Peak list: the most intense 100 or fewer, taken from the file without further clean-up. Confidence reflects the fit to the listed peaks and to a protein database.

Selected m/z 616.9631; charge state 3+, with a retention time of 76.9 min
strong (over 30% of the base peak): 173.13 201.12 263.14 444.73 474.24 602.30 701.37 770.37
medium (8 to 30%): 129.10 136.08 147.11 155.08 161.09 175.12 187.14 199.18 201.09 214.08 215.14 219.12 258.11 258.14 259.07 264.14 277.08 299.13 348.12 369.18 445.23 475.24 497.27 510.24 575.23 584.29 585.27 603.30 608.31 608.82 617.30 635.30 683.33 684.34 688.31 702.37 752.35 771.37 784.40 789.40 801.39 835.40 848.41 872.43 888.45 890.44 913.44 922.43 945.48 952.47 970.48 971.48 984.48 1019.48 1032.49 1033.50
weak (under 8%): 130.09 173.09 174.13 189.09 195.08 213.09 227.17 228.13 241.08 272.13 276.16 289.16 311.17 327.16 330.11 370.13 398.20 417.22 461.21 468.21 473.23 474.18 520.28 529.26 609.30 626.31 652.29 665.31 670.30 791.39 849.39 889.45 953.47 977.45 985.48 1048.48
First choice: TSQEELLAEM[Oxidation]VQGQNR (prob. 99%)
Formula: C74H125N23O30S
Precursor error: -0.5 ppm
Explained intensity: 34%
Bond coverage: 12 of 15
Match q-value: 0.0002
Protein match: Zinc finger CCCH domain-containing protein 14 (Zc3h14, Q8BJ05)
Protein's organism: Mus musculus
Peaks accounted for: 175.12 is y1, 289.16 is y2, 417.22 is y3, 474.24 is y4, 602.30 is y5, 701.37 is y6, 848.41 is y7, 977.45 is y8, 1048.48 is y9, 189.09 is b2, 575.23 is b5, 688.31 is b6, 801.39 is b7, 872.43 is b8, 272.13 is y2-NH3, 585.27 is y5-NH3, 684.34 is y6-NH3, 784.40 is y7-CH4SO, 913.44 is y8-CH4SO, 984.48 is y9-CH4SO, 299.13 is b3-H2O, 670.30 is b6-H2O, 161.09 is a2, 348.12 is AEM[Oxidation] internal, 461.21 is LAEM[Oxidation] internal, 475.24 is y4+i, 603.30 is y5+i, 702.37 is y6+i, 985.48 is y9-CH4SO+i

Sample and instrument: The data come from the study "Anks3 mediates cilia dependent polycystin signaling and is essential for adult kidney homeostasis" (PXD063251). Species: Mus musculus. Recorded for this sample: strain: Pkd1 flox/flox; Pax8rtTA; TetOCre; material: primary kidney cell culture; extract: anti-Anks3 immunoprecipitate, 75 kDa gel band. The protease here was trypsin. Run on Q Exactive Plus.